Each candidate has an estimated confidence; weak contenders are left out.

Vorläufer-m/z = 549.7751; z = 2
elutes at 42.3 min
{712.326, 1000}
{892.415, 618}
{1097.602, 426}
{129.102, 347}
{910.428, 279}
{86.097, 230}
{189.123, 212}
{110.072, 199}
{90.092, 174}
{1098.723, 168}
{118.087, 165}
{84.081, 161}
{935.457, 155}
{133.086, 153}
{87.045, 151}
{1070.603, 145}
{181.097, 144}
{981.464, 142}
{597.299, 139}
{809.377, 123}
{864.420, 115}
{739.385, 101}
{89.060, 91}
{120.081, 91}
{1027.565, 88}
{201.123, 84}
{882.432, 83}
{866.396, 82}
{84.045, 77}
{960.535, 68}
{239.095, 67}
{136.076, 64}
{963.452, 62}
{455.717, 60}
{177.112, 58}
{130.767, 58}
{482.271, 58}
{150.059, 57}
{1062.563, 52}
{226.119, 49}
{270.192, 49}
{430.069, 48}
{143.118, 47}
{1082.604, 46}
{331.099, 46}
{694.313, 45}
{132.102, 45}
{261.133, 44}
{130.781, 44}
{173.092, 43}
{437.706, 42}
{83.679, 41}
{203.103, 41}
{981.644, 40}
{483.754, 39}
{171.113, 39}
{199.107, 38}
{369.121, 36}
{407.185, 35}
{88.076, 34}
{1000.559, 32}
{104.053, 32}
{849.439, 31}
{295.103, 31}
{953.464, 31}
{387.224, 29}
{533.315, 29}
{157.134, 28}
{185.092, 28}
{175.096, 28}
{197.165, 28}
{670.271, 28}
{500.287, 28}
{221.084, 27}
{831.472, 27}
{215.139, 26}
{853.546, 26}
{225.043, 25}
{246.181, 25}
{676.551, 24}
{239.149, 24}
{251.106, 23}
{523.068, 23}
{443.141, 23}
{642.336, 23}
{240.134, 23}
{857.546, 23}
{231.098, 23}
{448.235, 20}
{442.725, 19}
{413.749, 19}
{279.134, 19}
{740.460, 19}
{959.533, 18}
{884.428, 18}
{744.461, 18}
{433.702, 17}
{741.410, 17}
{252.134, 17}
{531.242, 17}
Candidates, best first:
1) RLPDDDPTAV	0.99
Modified residues: none
Chemical formula: C46H75N13O18
Monoisotopic mass: 1097.5353 Da
Explained intensity: 40%
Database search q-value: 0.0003
Protein match: Coatomer subunit gamma-2 (COPG2, Q9UBF2)
Protein positions: 708-717
Order not fixed by the main ion series: R1-L2, P3-D4
Peak labels: 86.097 is imm. L/I; 118.087 is y1; 171.113 is y2-H2O; 189.123 is y2; 270.192 is b2; 387.224 is y4; 443.141 is internal PDDD; 455.717 is b8 2+; 482.271 is b4; 597.299 is b5; 694.313 is b6-H2O; 712.326 is b6; 809.377 is b7; 882.432 is a8; 892.415 is b8-H2O; 910.428 is b8; 953.464 is a9; 963.452 is b9-H2O; 981.464 is b9

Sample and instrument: Sample origin: Homo sapiens. Recorded for this sample: material: lung tumor tissue; clinical group: non-small cell lung carcinoma; extract: MHC class I immunoprecipitation (W6/32), eluted peptides. The workflow contained no protease digestion step. MS/MS acquired on orbitrap.